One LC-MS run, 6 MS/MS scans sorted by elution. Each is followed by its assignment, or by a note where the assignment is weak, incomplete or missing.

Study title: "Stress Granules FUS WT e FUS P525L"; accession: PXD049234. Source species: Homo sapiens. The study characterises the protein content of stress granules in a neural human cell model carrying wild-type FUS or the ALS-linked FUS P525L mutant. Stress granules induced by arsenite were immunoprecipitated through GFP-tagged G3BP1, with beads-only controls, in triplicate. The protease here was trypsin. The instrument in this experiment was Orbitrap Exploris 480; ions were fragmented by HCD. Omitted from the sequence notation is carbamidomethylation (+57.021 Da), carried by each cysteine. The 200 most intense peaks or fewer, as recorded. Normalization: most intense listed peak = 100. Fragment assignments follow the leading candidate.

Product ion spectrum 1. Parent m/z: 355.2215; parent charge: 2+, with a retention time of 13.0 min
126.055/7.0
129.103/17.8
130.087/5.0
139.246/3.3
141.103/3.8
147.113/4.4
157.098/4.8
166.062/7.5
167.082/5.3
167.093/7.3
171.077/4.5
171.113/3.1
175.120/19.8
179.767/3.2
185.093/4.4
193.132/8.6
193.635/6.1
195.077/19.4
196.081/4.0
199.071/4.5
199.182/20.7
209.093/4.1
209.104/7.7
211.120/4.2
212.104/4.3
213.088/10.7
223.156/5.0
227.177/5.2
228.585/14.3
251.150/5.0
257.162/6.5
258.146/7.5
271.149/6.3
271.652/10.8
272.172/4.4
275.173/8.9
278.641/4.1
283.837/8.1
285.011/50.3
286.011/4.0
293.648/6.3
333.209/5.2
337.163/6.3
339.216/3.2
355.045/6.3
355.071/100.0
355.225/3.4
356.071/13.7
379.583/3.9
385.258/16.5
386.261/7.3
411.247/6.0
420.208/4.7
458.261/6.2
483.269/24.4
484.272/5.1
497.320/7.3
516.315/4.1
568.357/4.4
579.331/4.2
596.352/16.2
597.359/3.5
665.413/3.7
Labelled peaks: 175.120 is y1; 199.182 is a2; 212.104 is int GGP; 227.177 is b2; 272.172 is y2; 355.225 is precursor 2+; 483.269 is y5; 484.272 is y5 13C; 579.331 is y6-NH3; 596.352 is y6; 597.359 is y6 13C
ID: LLGGPPR
Chance of being right: 85%
Other candidates: none

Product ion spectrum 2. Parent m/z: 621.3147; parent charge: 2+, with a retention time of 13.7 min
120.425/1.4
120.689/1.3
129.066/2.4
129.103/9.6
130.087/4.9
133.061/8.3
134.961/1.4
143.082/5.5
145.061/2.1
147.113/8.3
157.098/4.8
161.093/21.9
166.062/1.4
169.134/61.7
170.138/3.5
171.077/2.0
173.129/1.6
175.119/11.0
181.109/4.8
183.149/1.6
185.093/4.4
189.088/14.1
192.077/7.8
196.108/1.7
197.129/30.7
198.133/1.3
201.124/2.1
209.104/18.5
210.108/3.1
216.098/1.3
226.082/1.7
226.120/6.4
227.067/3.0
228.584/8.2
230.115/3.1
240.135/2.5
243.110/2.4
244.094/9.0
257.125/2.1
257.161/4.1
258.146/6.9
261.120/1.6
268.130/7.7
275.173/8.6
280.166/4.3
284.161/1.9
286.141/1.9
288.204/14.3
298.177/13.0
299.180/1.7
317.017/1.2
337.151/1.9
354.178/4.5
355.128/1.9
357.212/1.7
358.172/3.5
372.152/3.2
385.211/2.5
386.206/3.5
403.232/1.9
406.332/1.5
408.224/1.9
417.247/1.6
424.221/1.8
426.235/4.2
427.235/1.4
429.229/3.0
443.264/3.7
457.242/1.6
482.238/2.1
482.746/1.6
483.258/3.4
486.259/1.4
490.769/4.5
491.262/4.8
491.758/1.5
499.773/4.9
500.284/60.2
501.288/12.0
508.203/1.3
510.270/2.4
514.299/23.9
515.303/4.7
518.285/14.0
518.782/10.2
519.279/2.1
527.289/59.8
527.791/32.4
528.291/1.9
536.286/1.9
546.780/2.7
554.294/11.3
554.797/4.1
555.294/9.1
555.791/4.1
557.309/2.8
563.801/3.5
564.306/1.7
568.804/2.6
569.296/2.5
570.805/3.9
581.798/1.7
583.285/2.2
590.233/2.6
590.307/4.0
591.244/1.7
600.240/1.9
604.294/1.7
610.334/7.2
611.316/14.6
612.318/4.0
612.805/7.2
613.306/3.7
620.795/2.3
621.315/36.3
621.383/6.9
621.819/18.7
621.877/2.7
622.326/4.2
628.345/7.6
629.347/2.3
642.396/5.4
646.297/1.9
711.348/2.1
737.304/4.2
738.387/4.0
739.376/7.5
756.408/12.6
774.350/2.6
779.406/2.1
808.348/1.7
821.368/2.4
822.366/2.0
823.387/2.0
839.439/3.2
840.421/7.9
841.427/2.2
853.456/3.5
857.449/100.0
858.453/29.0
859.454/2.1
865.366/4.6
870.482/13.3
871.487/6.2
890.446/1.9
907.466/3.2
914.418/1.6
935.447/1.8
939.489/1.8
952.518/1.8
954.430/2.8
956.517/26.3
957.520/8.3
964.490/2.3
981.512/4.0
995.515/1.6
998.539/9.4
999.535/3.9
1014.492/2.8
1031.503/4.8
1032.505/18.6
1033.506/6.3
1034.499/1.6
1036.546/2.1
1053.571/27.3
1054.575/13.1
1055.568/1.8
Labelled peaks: 175.119 is y1; 216.098 is a2; 226.082 is b2-H2O; 227.067 is b2-NH3; 244.094 is b2; 288.204 is y2; 355.128 is b3-NH3; 372.152 is b3; 417.247 is y3; 490.769 is y8-H2O 2+; 491.262 is y8-NH3 2+; 499.773 is y8 2+; 514.299 is y4; 515.303 is y4 13C; 563.801 is y9 2+; 564.306 is y9 2+ 13C; 600.240 is b5; 612.805 is precursor-NH3 2+; 613.306 is precursor-NH3 2+ 13C; 621.315 is precursor 2+; 621.819 is precursor 2+ 13C; 622.326 is precursor 2+ 13C2; 642.396 is y5; 853.456 is y7-NH3; 870.482 is y7; 871.487 is y7 13C; 954.430 is b8; 981.512 is y8-NH3; 998.539 is y8; 999.535 is y8 13C
ID: DQQNNKPEIR
Chance of being right: 90%
Other candidates: none

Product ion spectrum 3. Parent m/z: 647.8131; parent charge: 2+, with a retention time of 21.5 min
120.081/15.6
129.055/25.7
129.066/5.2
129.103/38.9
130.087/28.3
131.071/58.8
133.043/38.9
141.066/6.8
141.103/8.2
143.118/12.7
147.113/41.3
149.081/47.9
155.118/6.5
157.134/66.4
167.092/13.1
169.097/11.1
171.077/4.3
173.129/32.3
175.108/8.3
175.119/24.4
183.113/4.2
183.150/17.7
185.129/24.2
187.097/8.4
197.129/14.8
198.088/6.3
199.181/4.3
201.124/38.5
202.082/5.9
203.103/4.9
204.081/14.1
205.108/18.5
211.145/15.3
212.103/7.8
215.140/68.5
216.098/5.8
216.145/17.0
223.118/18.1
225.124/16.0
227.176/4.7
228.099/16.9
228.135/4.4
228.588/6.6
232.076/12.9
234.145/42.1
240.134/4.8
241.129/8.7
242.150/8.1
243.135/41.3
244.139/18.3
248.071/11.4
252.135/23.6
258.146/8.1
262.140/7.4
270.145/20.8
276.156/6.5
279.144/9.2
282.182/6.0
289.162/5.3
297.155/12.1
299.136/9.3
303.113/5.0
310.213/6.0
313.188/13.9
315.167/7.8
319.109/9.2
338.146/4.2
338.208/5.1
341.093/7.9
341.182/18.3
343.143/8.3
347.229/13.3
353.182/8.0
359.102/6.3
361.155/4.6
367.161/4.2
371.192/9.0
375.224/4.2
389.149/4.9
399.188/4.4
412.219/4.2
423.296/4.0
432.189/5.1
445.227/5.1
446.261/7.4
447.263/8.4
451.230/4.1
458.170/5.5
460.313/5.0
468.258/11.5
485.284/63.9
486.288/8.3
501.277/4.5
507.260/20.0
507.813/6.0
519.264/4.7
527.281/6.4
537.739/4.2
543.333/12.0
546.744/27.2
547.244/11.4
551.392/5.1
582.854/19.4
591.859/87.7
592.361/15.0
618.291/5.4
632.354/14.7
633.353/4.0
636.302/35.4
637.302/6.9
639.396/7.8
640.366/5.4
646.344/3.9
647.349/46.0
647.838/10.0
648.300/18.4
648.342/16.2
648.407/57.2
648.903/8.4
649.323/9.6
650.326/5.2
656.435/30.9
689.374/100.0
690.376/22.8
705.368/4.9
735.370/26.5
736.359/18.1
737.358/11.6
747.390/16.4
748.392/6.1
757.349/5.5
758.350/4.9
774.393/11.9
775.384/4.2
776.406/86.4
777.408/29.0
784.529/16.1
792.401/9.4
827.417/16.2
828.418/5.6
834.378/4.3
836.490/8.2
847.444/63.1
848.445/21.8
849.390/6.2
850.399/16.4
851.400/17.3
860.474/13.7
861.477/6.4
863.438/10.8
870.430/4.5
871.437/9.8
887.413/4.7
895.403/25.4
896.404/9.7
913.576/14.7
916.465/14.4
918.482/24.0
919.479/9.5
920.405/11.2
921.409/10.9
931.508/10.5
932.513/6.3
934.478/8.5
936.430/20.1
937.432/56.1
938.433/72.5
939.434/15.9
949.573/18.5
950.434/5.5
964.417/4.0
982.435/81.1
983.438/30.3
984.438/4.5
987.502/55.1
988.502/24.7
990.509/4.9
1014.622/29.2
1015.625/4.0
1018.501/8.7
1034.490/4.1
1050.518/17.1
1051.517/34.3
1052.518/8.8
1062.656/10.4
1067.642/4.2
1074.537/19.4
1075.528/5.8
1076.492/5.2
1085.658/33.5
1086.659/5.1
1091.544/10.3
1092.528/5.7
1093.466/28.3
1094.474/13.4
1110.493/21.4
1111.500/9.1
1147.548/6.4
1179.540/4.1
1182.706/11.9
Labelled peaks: 129.103 is y1-H2O; 130.087 is y1-NH3; 133.043 is imm C(cam); 147.113 is y1; 157.134 is a2; 185.129 is b2; 234.145 is y2; 313.188 is b3; 343.143 is int CLS-H2O; 347.229 is y3; 361.155 is int CLS; 389.149 is int CVE; 507.260 is y4; 546.744 is y9-H2O 2+; 547.244 is y9-H2O 2+ 13C; 618.291 is y5-H2O; 636.302 is y5; 637.302 is y5 13C; 735.370 is y6; 895.403 is y7; 896.404 is y7 13C; 964.417 is y8-H2O; 982.435 is y8; 983.438 is y8 13C; 984.438 is y8 13C2; 1093.466 is y9-NH3; 1094.474 is y9-NH3 13C; 1110.493 is y9; 1111.500 is y9 13C
ID: ALQSCVECLSK
Chance of being right: 99%
Other candidates: none

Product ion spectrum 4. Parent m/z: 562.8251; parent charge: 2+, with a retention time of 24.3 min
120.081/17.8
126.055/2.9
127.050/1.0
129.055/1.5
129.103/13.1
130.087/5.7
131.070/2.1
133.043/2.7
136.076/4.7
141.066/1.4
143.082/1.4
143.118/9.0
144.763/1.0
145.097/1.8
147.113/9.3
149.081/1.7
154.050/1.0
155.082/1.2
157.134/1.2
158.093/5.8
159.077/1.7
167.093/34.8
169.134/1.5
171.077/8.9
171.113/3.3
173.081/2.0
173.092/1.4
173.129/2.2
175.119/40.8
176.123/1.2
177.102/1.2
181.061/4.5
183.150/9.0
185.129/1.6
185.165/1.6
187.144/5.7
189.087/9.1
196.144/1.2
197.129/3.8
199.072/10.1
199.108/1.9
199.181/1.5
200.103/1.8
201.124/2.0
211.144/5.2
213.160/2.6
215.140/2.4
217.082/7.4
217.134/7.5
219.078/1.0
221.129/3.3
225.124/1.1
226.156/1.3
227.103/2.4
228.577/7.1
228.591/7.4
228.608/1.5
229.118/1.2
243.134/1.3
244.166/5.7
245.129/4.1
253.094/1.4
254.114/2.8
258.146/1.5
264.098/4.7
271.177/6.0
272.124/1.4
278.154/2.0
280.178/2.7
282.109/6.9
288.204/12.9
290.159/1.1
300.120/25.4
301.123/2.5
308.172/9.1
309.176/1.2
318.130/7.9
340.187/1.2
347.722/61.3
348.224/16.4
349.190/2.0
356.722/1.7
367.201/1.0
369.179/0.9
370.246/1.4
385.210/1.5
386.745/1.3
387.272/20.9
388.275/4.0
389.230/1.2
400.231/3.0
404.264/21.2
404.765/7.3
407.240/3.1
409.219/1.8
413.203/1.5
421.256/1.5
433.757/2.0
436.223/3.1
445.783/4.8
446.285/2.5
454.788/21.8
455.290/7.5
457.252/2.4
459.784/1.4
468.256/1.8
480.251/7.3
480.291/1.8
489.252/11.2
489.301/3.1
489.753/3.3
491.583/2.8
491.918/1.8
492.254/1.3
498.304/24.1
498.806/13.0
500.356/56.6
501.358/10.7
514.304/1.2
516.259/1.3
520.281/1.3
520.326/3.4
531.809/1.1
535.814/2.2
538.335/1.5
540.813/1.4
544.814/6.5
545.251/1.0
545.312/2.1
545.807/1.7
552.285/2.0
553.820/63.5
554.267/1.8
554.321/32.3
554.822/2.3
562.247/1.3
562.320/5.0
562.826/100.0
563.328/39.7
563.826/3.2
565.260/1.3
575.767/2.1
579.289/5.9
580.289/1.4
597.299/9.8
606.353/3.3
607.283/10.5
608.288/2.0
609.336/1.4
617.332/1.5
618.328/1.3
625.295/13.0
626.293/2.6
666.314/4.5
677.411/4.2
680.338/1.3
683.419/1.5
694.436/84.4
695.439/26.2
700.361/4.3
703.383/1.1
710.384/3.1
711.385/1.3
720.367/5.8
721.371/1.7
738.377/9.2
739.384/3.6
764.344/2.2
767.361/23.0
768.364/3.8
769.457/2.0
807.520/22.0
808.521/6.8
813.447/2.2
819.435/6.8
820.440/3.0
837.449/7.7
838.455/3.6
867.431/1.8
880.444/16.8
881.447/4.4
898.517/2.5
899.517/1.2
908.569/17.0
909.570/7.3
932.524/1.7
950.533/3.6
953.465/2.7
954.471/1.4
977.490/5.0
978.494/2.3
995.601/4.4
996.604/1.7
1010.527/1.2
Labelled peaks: 158.093 is y1-NH3; 175.119 is y1; 176.123 is y1 13C; 271.177 is y2-NH3; 288.204 is y2; 498.304 is y4-H2O; 553.820 is precursor-H2O 2+; 554.321 is precursor-H2O 2+ 13C; 554.822 is precursor-H2O 2+ 13C2; 562.826 is precursor 2+; 563.328 is precursor 2+ 13C; 563.826 is precursor 2+ 13C2; 609.336 is b6; 819.435 is b8-H2O; 820.440 is b8-H2O 13C; 837.449 is b8; 838.455 is b8 13C; 932.524 is b9-H2O; 950.533 is b9
ID: KNPAPTIDIR
Chance of being right: 35%
Other candidates: none

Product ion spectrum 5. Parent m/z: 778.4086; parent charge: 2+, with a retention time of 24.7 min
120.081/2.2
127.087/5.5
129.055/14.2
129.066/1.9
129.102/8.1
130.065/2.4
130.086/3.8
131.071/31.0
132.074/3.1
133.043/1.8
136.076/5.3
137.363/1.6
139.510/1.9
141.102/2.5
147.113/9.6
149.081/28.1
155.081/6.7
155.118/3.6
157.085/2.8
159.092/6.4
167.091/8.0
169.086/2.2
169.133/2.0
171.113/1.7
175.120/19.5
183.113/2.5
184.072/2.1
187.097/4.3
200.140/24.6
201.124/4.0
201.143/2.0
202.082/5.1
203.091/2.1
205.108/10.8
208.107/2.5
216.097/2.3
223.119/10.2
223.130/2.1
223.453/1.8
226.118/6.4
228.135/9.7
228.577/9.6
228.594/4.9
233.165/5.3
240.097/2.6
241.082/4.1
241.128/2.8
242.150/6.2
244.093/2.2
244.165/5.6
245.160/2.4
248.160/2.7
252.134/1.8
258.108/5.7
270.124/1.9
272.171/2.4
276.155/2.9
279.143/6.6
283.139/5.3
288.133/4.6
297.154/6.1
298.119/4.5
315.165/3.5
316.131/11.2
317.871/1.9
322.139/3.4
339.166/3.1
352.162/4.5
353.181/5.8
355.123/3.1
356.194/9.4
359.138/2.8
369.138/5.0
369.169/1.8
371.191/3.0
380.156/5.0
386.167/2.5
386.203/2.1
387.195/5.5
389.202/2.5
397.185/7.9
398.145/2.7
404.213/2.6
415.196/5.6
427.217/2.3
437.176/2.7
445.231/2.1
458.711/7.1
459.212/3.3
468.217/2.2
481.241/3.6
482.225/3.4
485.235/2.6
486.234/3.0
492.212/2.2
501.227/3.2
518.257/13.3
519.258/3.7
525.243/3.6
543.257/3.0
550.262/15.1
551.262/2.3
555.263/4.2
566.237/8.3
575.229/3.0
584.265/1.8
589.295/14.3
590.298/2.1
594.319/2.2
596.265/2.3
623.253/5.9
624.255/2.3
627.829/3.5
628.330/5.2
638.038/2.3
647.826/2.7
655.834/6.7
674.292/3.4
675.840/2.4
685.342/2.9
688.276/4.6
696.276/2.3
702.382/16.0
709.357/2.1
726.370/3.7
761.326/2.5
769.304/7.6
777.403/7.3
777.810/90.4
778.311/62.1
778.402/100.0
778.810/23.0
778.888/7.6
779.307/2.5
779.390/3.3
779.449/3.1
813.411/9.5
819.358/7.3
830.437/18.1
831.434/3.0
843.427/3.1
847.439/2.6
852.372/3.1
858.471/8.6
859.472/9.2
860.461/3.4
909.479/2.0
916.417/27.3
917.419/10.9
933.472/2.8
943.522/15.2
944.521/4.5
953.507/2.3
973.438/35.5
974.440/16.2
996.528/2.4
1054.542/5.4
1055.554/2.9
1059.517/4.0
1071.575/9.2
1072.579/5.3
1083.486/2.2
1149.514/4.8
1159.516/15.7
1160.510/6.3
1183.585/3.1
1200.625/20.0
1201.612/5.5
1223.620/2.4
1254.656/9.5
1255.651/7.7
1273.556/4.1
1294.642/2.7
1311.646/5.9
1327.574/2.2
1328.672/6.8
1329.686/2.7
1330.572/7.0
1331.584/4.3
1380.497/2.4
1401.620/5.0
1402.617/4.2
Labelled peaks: 129.102 is y1-H2O; 130.086 is y1-NH3; 147.113 is y1; 200.140 is a2; 201.143 is a2 13C; 228.135 is b2; 276.155 is y2; 339.166 is b3-NH3; 353.181 is int LQE-H2O; 356.194 is b3; 371.191 is int LQE; 386.167 is int QEQ; 386.203 is y3-H2O; 404.213 is y3; 485.235 is b4; 501.227 is y4-NH3; 518.257 is y4; 519.258 is y4 13C; 589.295 is y5; 590.298 is y5 13C; 596.265 is b5-NH3; 655.834 is y11-H2O 2+; 702.382 is y6; 709.357 is b6-NH3; 726.370 is b6; 813.411 is y7-NH3; 830.437 is y7; 831.434 is y7 13C; 943.522 is y8; 944.521 is y8 13C; 1054.542 is y9-NH3; 1055.554 is y9-NH3 13C; 1071.575 is y9; 1072.579 is y9 13C; 1183.585 is y10-NH3; 1200.625 is y10; 1311.646 is y11-NH3; 1328.672 is y11; 1329.686 is y11 13C
ID: NLQEQLQLANQEK
Chance of being right: 99%
Other candidates: none

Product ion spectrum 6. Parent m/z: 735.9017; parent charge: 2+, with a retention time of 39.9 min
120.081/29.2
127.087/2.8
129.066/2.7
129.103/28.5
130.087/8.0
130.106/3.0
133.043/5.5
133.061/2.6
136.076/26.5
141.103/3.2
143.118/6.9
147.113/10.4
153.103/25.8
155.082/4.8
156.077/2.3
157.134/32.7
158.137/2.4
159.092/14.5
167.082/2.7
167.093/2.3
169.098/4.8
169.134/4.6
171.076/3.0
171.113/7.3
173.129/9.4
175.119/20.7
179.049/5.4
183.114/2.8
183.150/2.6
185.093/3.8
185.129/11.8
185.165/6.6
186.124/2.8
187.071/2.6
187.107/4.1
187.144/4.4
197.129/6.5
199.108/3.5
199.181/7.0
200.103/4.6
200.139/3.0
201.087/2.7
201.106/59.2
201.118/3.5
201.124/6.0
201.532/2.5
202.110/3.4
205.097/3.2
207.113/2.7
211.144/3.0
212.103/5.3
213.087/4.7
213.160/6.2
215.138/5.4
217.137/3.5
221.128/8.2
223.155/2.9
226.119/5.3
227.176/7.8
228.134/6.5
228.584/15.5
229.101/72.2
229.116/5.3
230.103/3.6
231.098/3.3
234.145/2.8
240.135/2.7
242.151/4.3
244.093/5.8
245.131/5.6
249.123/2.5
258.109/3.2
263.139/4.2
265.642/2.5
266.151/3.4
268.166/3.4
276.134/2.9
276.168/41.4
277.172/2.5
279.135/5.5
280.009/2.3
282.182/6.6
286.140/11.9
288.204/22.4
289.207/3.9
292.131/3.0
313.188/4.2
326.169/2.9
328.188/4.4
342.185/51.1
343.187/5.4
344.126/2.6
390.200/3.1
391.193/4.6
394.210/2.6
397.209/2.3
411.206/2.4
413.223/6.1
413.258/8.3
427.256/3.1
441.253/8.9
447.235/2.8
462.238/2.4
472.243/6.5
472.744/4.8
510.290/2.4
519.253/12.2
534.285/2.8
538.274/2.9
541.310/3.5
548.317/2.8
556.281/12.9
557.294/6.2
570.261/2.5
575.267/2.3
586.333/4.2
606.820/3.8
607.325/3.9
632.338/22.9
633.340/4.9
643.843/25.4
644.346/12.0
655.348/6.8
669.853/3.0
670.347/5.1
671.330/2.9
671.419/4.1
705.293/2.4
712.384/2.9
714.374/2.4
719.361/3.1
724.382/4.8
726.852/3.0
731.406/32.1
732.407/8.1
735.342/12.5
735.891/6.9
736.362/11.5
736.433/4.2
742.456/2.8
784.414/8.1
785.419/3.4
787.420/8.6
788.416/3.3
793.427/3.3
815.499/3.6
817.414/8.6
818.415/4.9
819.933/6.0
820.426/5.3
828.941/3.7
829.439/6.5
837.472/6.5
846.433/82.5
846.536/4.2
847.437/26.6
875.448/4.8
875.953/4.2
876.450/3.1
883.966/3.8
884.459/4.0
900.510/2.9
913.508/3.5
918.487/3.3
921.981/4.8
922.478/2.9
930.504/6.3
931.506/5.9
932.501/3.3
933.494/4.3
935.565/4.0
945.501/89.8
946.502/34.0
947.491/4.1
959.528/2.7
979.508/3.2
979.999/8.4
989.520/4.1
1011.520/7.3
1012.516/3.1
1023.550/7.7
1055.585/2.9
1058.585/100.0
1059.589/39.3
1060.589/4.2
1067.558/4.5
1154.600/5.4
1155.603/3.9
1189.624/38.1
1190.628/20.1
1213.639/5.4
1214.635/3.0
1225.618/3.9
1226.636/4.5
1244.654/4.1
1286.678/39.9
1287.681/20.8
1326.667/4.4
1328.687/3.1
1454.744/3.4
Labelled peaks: 157.134 is a2; 158.137 is a2 13C; 175.119 is y1; 183.150 is int IP-CO; 185.129 is b2; 185.165 is int LV-CO; 201.106 is int PM-CO; 211.144 is int IP; 213.160 is int LV; 217.137 is int ML-CO; 229.101 is int PM; 230.103 is int PM 13C; 242.151 is int LQ; 244.093 is int QD; 245.131 is int ML; 276.168 is y2; 277.172 is y2 13C; 282.182 is b3; 328.188 is int LVD; 342.185 is int IPM; 343.187 is int IPM 13C; 391.193 is y3; 413.223 is b4; 427.256 is int LVDV; 441.253 is int PMLV; 519.253 is y4; 556.281 is int PMLVD; 632.338 is y5; 633.340 is y5 13C; 643.843 is y11 2+; 644.346 is y11 2+ 13C; 655.348 is int PMLVDV; 714.374 is y6-NH3; 731.406 is y6; 732.407 is y6 13C; 846.433 is y7; 847.437 is y7 13C; 945.501 is y8; 946.502 is y8 13C; 1058.585 is y9; 1059.589 is y9 13C; 1060.589 is y9 13C2; 1189.624 is y10; 1190.628 is y10 13C; 1286.678 is y11; 1287.681 is y11 13C
ID: AIPMLVDVLQDTR
Chance of being right: 99%
Other candidates: none